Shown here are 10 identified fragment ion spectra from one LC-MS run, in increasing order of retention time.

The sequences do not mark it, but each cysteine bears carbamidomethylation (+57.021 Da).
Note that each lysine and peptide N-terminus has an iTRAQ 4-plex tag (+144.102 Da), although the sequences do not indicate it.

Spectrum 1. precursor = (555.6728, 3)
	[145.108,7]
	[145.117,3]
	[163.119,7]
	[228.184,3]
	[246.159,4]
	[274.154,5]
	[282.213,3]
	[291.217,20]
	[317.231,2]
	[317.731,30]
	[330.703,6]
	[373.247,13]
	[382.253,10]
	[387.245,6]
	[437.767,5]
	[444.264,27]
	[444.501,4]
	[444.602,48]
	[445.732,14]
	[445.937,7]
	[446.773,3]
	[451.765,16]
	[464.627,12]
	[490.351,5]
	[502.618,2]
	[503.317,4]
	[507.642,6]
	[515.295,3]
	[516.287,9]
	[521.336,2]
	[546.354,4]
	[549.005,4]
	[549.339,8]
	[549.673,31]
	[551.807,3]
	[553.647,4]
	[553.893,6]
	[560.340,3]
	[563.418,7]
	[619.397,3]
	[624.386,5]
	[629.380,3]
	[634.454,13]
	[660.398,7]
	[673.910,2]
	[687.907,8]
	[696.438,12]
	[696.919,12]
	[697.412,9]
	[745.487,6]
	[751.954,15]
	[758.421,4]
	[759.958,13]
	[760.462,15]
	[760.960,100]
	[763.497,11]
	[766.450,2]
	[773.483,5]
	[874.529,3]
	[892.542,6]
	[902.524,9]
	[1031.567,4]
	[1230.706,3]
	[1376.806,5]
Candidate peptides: {"EKNLEEAKK": "secure"}
Modified residues: only the fixed ones
Molecular formula: C62[13C]12H129N17[15N]4O21
Calculated monoisotopic mass: 1663.9956 Da
Peaks accounted for: 145.11 (intact tag); 246.16 (a1); 274.15 (b1); 282.21 (y2 2+); 291.22 (y1); 317.73 (y3 2+); 330.70 (b3 2+); 373.25 (y4-H2O 2+); 382.25 (y4 2+); 387.25 (b4 2+); 437.77 (y5-H2O 2+); 446.77 (y5 2+); 451.77 (b5 2+); 464.63 (y8 3+); 503.32 (y6 2+); 516.29 (b6 2+); 546.35 (b2); 549.67 (precursor-H2O 3+); 551.81 (b7 2+); 560.34 (y7 2+); 563.42 (y2); 629.38 (KNLE internal); 634.45 (y3); 660.40 (b3); 687.91 (b8 2+); 696.44 (y8 2+); 745.49 (y4-H2O); 763.50 (y4); 773.48 (b4); 874.53 (y5-H2O); 892.54 (y5); 902.52 (b5); 1031.57 (b6)

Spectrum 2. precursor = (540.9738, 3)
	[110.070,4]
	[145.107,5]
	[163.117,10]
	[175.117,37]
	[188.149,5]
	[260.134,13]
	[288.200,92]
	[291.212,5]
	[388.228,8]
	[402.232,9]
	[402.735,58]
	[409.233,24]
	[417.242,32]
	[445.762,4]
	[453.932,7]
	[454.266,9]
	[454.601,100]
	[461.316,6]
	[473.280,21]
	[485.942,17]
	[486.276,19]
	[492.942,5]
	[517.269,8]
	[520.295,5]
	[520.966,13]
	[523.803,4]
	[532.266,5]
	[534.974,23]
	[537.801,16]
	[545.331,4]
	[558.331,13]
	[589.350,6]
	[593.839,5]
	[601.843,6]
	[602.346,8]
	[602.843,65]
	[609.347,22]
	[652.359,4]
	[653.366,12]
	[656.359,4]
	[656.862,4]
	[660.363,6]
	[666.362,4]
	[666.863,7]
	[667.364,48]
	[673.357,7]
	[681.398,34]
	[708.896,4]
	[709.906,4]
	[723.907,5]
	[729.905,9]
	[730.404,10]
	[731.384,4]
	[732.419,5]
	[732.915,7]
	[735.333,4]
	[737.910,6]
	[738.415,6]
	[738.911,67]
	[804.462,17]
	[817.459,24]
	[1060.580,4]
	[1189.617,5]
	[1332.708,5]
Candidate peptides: {"DGKLDKDEIR": "probable"}
Modified residues: only the fixed ones
Molecular formula: C61[13C]9H121N18[15N]3O22
Calculated monoisotopic mass: 1619.9208 Da
Peaks accounted for: 145.11 (intact tag); 175.12 (y1); 260.13 (b1); 288.20 (y2); 388.23 (DK internal); 402.74 (y5 2+); 409.23 (b5 2+); 417.24 (y3); 454.60 (y9 3+); 517.27 (KDE internal); 532.27 (y4); 534.97 (precursor-H2O 3+); 545.33 (b6 2+); 558.33 (GKLD internal); 589.35 (b3); 593.84 (b7-H2O 2+); 602.84 (b7 2+); 667.36 (b8 2+); 681.40 (y9 2+); 723.91 (b9 2+); 804.46 (y5); 817.46 (b5)

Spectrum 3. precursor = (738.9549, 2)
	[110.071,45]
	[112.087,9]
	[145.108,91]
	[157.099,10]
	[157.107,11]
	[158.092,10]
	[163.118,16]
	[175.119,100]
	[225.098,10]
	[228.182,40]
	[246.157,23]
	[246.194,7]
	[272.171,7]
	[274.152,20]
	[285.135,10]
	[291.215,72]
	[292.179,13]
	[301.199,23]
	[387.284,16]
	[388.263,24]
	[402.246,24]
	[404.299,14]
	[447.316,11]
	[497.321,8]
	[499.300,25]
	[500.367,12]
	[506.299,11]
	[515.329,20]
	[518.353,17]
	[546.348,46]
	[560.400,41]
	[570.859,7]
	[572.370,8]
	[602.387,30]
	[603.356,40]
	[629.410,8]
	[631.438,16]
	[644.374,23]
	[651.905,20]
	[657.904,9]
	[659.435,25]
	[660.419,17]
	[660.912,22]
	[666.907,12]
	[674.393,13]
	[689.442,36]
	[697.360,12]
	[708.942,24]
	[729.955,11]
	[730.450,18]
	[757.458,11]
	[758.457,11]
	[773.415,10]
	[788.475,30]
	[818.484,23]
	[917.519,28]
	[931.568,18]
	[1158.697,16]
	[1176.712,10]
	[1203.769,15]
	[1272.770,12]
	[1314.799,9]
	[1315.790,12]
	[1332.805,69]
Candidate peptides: {"EKLEELKR": "secure"}
Modified residues: only the fixed ones
Molecular formula: C57[13C]9H117N16[15N]3O18
Calculated monoisotopic mass: 1475.9037 Da
Peaks accounted for: 112.09 (immonium R-NH3); 145.11 (intact tag); 157.11 (y1-H2O); 158.09 (y1-NH3); 175.12 (y1); 246.16 (a1); 274.15 (b1); 447.32 (y2); 497.32 (KLE-H2O internal); 515.33 (KLE internal); 518.35 (a2); 546.35 (b2); 560.40 (y3); 602.39 (y7 2+); 631.44 (a3); 644.37 (KLEE internal); 651.91 (b7 2+); 659.44 (b3); 689.44 (y4); 729.96 (precursor-H2O 2+); 730.45 (precursor-NH3 2+); 788.48 (b4); 818.48 (y5); 917.52 (b5); 931.57 (y6); 1203.77 (y7)

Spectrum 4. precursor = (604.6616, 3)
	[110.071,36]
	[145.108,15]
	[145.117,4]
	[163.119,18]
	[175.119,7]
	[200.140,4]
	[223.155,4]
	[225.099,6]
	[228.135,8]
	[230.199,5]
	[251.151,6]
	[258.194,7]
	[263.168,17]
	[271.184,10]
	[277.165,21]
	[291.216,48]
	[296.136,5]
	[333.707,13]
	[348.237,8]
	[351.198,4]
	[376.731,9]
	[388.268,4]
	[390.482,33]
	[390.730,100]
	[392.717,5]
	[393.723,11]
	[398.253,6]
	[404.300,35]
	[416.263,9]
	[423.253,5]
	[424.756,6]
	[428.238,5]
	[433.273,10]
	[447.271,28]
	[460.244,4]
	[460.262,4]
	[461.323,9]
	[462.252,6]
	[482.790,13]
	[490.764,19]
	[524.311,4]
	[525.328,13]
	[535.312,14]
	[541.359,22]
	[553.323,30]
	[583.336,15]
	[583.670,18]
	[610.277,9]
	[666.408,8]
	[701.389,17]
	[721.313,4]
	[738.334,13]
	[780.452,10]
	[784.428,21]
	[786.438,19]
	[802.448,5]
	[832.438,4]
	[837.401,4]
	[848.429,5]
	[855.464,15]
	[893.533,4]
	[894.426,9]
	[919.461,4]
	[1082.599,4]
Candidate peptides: {"LASHLNLAM(ox)CHLK": "secure"}
Modified residues: oxidation on M9
Molecular formula: C73[13C]6H134N22[15N]2O20S2
Calculated monoisotopic mass: 1810.9790 Da
Peaks accounted for: 110.07 (immonium H); 145.11 (intact tag); 200.14 (LN-CO internal); 223.16 (HL-CO internal); 225.10 (SH internal); 228.14 (LN internal); 230.20 (a1); 251.15 (HL internal); 258.19 (b1); 271.18 (y3 2+); 277.17 (b4 2+); 291.22 (y1); 296.14 (ASH internal); 333.71 (b5 2+); 351.20 (y4 2+); 388.27 (a3); 390.73 (b6 2+); 398.25 (b3-H2O); 404.30 (y2); 416.26 (b3); 447.27 (b7 2+); 482.79 (b8 2+); 525.33 (a4); 535.31 (b4-H2O); 541.36 (y3); 553.32 (b4); 583.34 (precursor-CH4SO 3+); 583.67 (precursor-CH4SO 3+ iso1); 666.41 (b5); 701.39 (y4); 780.45 (b6); 784.43 (y5-CH4SO); 848.43 (y5); 855.46 (y6-CH4SO); 893.53 (b7); 919.46 (y6); 1082.60 (y8-CH4SO)

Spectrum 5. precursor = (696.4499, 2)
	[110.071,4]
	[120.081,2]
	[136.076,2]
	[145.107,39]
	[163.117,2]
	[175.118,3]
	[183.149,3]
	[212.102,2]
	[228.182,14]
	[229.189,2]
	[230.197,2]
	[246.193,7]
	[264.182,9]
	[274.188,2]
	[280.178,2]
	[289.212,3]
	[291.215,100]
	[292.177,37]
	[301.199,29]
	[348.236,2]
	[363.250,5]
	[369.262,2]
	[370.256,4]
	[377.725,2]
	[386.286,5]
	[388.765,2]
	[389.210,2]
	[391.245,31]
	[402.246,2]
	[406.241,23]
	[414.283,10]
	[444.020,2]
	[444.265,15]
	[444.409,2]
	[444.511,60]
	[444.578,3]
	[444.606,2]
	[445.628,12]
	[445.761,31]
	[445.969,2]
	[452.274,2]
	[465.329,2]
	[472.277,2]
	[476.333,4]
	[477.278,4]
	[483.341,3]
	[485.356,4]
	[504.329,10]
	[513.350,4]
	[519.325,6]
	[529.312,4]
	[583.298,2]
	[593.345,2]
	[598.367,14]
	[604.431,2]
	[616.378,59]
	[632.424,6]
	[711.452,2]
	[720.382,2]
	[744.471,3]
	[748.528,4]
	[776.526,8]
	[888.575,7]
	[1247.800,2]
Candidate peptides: {"FVIKPIDK": "secure"}
Modified residues: only the fixed ones
Molecular formula: C59[13C]9H114N13[15N]3O14
Calculated monoisotopic mass: 1390.8913 Da
Peaks accounted for: 120.08 (immonium F); 145.11 (intact tag); 264.18 (a1); 274.19 (y1-NH3); 291.22 (y1); 292.18 (b1); 363.25 (a2); 370.26 (KP internal); 386.29 (IK internal); 388.77 (b4 2+); 389.21 (y2-NH3); 391.25 (b2); 406.24 (y2); 476.33 (a3); 483.34 (IKP internal); 485.36 (VIK internal); 504.33 (b3); 519.33 (y3); 598.37 (y4-H2O); 616.38 (y4); 748.53 (a4); 776.53 (b4); 888.58 (y5)

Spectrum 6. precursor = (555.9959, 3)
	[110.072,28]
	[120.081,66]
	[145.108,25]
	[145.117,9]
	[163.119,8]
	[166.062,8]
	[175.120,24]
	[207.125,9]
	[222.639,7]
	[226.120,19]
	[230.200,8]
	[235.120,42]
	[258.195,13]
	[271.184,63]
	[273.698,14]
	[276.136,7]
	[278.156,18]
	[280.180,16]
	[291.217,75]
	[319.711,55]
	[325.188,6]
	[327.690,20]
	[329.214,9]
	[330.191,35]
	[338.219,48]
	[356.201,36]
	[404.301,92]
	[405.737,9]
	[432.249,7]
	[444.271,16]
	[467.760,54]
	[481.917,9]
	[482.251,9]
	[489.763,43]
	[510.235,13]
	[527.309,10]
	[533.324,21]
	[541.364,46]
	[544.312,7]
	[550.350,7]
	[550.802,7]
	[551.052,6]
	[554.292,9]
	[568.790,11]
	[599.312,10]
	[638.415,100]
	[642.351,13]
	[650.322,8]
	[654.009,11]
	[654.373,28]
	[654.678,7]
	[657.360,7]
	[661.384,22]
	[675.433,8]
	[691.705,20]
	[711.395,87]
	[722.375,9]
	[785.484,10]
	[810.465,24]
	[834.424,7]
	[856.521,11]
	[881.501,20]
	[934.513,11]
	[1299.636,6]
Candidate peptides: {"ANPQVGVAFPHIK": "secure"}
Modified residues: only the fixed ones
Molecular formula: C72[13C]6H124N20[15N]2O18
Calculated monoisotopic mass: 1664.9606 Da
Peaks accounted for: 110.07 (immonium H); 120.08 (immonium F); 145.11 (intact tag); 207.13 (PH-CO internal); 226.12 (PQ internal); 235.12 (PH internal); 271.18 (y3 2+); 291.22 (y1); 319.71 (y4 2+); 325.19 (PQV internal); 330.19 (b2); 404.30 (y2); 541.36 (y3); 638.42 (y4); 654.37 (b5); 711.40 (b6); 785.48 (y5); 810.47 (b7); 856.52 (y6); 881.50 (b8)

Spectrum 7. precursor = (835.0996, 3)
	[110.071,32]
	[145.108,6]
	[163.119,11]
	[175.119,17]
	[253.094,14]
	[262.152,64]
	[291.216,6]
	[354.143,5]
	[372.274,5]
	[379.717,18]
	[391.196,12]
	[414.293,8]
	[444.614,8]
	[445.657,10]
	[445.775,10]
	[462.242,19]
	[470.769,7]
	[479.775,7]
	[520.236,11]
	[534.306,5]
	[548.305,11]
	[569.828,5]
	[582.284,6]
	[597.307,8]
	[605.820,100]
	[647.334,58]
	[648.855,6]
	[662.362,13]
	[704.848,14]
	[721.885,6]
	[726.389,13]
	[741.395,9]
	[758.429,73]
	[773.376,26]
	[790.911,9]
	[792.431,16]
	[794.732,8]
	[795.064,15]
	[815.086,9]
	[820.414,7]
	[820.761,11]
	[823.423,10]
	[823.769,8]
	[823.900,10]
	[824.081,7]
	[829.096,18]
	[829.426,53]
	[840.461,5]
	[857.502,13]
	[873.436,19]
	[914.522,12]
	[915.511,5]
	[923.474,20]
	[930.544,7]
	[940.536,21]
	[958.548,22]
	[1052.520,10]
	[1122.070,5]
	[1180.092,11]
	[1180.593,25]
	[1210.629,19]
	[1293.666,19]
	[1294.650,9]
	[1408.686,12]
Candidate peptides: {"LRGTADVTHDLQEMKEESR": "secure"}
Modified residues: only the fixed ones
Molecular formula: C98[13C]6H175N31[15N]2O36S
Calculated monoisotopic mass: 2502.2740 Da
Peaks accounted for: 110.07 (immonium H); 145.11 (intact tag); 175.12 (y1); 253.09 (HD internal); 262.15 (y2); 354.14 (THD internal); 379.72 (b6 2+); 391.20 (y3); 414.29 (b2); 462.24 (y6 2+); 470.77 (b8-H2O 2+); 479.78 (b8 2+); 520.24 (y4); 548.31 (b9 2+); 582.28 (y8-NH3 2+); 597.31 (b10-NH3 2+); 605.82 (b10 2+); 647.33 (y9 2+); 662.36 (b11 2+); 704.85 (y10 2+); 726.39 (b12 2+); 741.40 (b6-NH3); 758.43 (b6); 773.38 (y11 2+); 790.91 (b13 2+); 792.43 (y5); 823.90 (y12 2+); 829.10 (precursor-H2O 3+); 829.43 (precursor-NH3 3+); 857.50 (b7); 873.44 (y13 2+); 923.47 (y6); 930.54 (a8); 940.54 (b8-H2O); 958.55 (b8); 1052.52 (y7); 1210.63 (b10); 1293.67 (y9); 1294.65 (y9 iso1); 1408.69 (y10)

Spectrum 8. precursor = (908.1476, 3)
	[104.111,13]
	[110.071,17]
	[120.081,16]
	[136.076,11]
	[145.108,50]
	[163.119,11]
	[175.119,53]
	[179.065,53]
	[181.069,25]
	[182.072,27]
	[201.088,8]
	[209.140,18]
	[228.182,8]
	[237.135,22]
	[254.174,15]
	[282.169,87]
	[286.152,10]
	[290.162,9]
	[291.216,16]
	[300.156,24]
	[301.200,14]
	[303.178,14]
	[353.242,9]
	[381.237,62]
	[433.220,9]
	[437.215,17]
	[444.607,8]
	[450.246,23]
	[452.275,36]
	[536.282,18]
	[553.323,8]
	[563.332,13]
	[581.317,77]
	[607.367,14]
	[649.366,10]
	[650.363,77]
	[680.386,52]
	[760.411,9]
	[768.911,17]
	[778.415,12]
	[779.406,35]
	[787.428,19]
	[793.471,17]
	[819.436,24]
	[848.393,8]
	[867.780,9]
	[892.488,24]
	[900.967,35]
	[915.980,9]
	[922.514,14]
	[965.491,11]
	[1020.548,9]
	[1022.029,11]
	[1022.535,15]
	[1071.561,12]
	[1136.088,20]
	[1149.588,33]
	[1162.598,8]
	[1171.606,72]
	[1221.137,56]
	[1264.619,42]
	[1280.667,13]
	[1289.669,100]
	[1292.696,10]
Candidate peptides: {"HVAEVLEYTKDEQLESLFQR": "secure"}
Modified residues: only the fixed ones
Molecular formula: C116[13C]6H192N30[15N]2O38
Calculated monoisotopic mass: 2721.4217 Da
Peaks accounted for: 110.07 (immonium H); 120.08 (immonium F); 136.08 (immonium Y); 145.11 (intact tag); 175.12 (y1); 201.09 (AE internal); 254.17 (a1); 282.17 (b1); 286.15 (y2-NH3); 300.16 (VAE internal); 303.18 (y2); 353.24 (a2); 381.24 (b2); 433.22 (y3-NH3); 450.25 (y3); 452.28 (b3); 553.32 (a4); 563.33 (y4); 581.32 (b4); 650.36 (y5); 680.39 (b5); 768.91 (y11 2+); 779.41 (y6); 787.43 (b11 2+); 793.47 (b6); 819.44 (y12 2+); 892.49 (y7); 900.97 (y13 2+); 915.98 (b13 2+); 922.51 (b7); 965.49 (y14 2+); 1020.55 (y8); 1022.03 (y15 2+); 1022.54 (y15 2+ iso1); 1071.56 (y16 2+); 1136.09 (y17 2+); 1149.59 (y9); 1162.60 (y18-H2O 2+); 1171.61 (y18 2+); 1221.14 (y19 2+); 1264.62 (y10)

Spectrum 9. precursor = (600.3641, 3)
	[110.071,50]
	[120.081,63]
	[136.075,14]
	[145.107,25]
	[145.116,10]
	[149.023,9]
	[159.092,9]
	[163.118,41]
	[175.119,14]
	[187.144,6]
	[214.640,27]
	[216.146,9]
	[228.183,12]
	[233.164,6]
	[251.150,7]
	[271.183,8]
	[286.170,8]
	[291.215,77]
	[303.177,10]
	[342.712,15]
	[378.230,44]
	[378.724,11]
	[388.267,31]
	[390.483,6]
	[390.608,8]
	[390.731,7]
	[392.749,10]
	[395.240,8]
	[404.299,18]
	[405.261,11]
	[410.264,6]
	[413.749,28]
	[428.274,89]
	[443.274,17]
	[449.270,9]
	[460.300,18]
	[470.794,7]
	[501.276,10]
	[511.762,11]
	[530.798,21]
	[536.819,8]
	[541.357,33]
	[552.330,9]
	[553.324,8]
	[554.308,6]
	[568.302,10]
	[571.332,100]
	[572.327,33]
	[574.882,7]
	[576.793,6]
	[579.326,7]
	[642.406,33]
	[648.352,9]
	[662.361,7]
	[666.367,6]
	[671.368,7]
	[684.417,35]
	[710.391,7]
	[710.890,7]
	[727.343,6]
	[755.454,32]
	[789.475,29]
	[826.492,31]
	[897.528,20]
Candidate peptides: {"AINQIAAALFTIHK": "secure"}
Modified residues: only the fixed ones
Molecular formula: C78[13C]6H139N21[15N]2O20
Calculated monoisotopic mass: 1798.0709 Da
Peaks accounted for: 110.07 (immonium H); 120.08 (immonium F); 145.11 (intact tag); 214.64 (y2 2+); 216.15 (b1); 251.15 (IH internal); 271.18 (y3 2+); 291.22 (y1); 395.24 (y5 2+); 410.26 (y2-H2O); 428.27 (y2); 443.27 (b3); 541.36 (y3); 553.32 (b4-H2O); 554.31 (b4-NH3); 571.33 (b4); 572.33 (b4 iso1); 642.41 (y4); 684.42 (b5); 755.45 (b6); 789.48 (y5); 826.49 (b7); 897.53 (b8)

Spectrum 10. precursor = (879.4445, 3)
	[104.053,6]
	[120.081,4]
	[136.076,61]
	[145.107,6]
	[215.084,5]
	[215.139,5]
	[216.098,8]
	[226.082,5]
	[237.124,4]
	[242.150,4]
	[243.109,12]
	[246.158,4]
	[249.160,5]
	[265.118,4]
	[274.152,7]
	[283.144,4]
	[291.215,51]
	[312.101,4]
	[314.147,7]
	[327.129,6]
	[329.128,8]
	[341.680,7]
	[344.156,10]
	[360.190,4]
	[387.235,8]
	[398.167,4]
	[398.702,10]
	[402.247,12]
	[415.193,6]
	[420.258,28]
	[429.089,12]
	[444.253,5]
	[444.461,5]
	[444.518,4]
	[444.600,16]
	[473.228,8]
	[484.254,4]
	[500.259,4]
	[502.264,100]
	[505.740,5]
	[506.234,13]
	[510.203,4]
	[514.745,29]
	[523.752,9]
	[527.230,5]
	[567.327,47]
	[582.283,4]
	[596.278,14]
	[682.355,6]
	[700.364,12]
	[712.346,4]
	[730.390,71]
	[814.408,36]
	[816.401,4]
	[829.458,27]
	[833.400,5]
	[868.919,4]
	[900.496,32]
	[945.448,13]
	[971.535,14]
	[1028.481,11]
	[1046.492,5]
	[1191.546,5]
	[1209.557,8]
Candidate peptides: {"ELDPTNMTYITNQAAVYFEK": "secure"}
Modified residues: only the fixed ones
Molecular formula: C113[13C]6H182N26[15N]2O37S
Calculated monoisotopic mass: 2635.3083 Da
Peaks accounted for: 104.05 (immonium M); 120.08 (immonium F); 136.08 (immonium Y); 145.11 (intact tag); 215.14 (IT internal); 216.10 (TN internal); 237.12 (TY-CO internal); 242.15 (AAV internal); 243.11 (NQ internal); 246.16 (a1); 265.12 (TY internal); 274.15 (b1); 291.22 (y1); 314.15 (NQA internal); 344.16 (TNQ internal); 387.24 (b2); 402.25 (y2-H2O); 415.19 (TNQA internal); 420.26 (y2); 484.25 (b3-H2O); 502.26 (b3); 510.20 (NMTY internal); 567.33 (y3); 682.36 (b5-H2O); 700.36 (b5); 730.39 (y4); 814.41 (b6); 829.46 (y5); 900.50 (y6); 945.45 (b7); 971.54 (y7); 1028.48 (b8-H2O); 1046.49 (b8); 1191.55 (b9-H2O); 1209.56 (b9)

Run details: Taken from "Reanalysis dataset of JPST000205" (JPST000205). Sample species: Homo sapiens. The sample: strain: HCT116; material: cells; health: colorectal cancer; itraq mix: metastatic clone (116, 117) vs non-metastatic parent clone (114, 115). The peptides come from proteins digested with trypsin. MS/MS acquired on LTQ Orbitrap Velos.